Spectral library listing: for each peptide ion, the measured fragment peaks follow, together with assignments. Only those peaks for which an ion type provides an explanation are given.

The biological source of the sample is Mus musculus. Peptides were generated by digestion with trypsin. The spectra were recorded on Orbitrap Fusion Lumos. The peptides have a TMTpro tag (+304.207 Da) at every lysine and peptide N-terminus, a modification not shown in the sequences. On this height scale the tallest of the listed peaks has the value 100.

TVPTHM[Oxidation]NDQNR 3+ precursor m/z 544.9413
mz: 110.071; y: 80.5; assignment: imm H
mz: 158.092; y: 8.2; assignment: y1-NH3
mz: 175.118; y: 24.4; assignment: y1
mz: 411.742; y: 12.1; assignment: b5-H2O²⁺
mz: 417.219; y: 38.8; assignment: y3
mz: 477.333; y: 9.1; assignment: a2
mz: 487.319; y: 12.6; assignment: b2-H2O
mz: 494.260; y: 6.5; assignment: b6²⁺
mz: 505.329; y: 100.0; assignment: b2
mz: 564.744; y: 14.5; assignment: y9²⁺
mz: 608.799; y: 8.7; assignment: b8²⁺
mz: 646.288; y: 44.6; assignment: y5
mz: 675.434; y: 10.0; assignment: a4
mz: 685.419; y: 24.6; assignment: b4-H2O
mz: 703.429; y: 62.2; assignment: b4
mz: 729.325; y: 97.4; assignment: y6-CH4SO
mz: 793.323; y: 26.9; assignment: y6
mz: 840.488; y: 26.2; assignment: b5
mz: 866.385; y: 73.1; assignment: y7-CH4SO
mz: 930.383; y: 25.3; assignment: y7
mz: 967.428; y: 10.0; assignment: y8-CH4SO
mz: 1031.435; y: 7.7; assignment: y8
mz: 1064.482; y: 35.2; assignment: y9-CH4SO
mz: 1128.488; y: 10.5; assignment: y9
Probability: 0.99

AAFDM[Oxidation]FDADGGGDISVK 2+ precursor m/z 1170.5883
mz: 305.214; y: 28.5; assignment: whole tag
mz: 348.257; y: 21.2; assignment: a1
mz: 376.251; y: 66.9; assignment: b1
mz: 447.288; y: 41.0; assignment: b2
mz: 451.320; y: 100.0; assignment: y1
mz: 550.388; y: 38.4; assignment: y2
mz: 566.359; y: 10.2; assignment: a3
mz: 594.356; y: 27.5; assignment: b3
mz: 637.420; y: 51.7; assignment: y3
mz: 709.384; y: 69.2; assignment: b4
mz: 750.504; y: 45.1; assignment: y4
mz: 792.418; y: 16.4; assignment: b5-CH4SO
mz: 979.573; y: 14.3; assignment: y7
mz: 1036.597; y: 44.3; assignment: y8
mz: 1054.518; y: 21.7; assignment: b7-CH4SO
mz: 1222.660; y: 13.2; assignment: y10
mz: 1240.577; y: 17.4; assignment: b9-CH4SO
Probability: 0.99